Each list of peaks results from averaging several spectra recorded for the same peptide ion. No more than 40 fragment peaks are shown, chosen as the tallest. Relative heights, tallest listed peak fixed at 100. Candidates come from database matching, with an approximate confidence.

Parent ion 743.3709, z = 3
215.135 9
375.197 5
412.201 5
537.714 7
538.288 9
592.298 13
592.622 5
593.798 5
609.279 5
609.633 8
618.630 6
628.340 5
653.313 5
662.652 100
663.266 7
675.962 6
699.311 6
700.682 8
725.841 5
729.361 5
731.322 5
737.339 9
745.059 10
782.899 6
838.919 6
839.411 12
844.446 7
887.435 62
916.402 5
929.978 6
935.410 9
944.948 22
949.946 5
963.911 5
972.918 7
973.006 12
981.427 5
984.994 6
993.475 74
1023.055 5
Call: ELPDPNLRPEDLWDIYSR
Confidence in the match: very likely
PTMs: none; Formula: C100H150N26O32; Theoretical neutral mass: 2227.0909 Da; Share of listed intensity explained: 59%
Peak annotations: 538.288 = y4, 653.313 = y5 +D, 838.919 = y13 2+, 887.435 = y14 2+ +P, 944.948 = y15 2+ +D, 993.475 = y16 2+ +P, 662.652 = y16 3+, 215.135 = a2, 737.339 = parent-H2O 3+

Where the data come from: Organism of origin: Zea mays. Fragmented by CID.